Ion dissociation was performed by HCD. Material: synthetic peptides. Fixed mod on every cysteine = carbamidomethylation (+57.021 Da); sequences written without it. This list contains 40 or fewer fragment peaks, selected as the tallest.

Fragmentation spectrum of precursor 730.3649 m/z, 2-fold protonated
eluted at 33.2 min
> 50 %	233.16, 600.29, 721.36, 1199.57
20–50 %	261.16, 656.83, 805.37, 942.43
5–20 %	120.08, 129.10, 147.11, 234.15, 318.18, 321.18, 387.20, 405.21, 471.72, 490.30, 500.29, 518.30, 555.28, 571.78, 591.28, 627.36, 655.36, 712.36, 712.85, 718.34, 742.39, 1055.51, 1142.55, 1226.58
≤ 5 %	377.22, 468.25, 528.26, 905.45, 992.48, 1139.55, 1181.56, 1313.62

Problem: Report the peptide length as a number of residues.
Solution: The peptide has 13 residues.

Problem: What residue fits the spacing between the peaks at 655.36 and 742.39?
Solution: Observed difference: 87.03. Matching residue: serine (S). Residue mass: 87.03.

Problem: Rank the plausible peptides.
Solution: FIGSLHSYSFSSK - 99%

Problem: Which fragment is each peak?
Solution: 147.11 -> y(1), 234.15 -> y(2), 321.18 -> y(3), 468.25 -> y(4), 555.28 -> y(5), 718.34 -> y(6), 805.37 -> y(7), 942.43 -> y(8), 471.72 -> y(8)(2+), 1055.51 -> y(9), 528.26 -> y(9)(2+), 1142.55 -> y(10), 571.78 -> y(10)(2+), 1199.57 -> y(11), 600.29 -> y(11)(2+), 656.83 -> y(12)(2+), 261.16 -> b(2), 318.18 -> b(3), 405.21 -> b(4), 518.30 -> b(5), 655.36 -> b(6), 742.39 -> b(7), 905.45 -> b(8), 992.48 -> b(9), 1139.55 -> b(10), 1226.58 -> b(11), 1313.62 -> b(12), 129.10 -> y(1)-H2O, 1181.56 -> y(11)-H2O, 591.28 -> y(11)-H2O(2+), 387.20 -> b(4)-H2O, 500.29 -> b(5)-H2O, 233.16 -> a(2), 377.22 -> a(4), 490.30 -> a(5), 627.36 -> a(6), 721.36 -> p-H2O(2+), 120.08 -> immonium F

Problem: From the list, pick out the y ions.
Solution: y1, y2, y3, y4, y5, y6, y7, y8, y9, y10, y11 and y12.

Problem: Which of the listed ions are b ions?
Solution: b2, b3, b4, b5, b6, b7, b8, b9, b10, b11 and b12.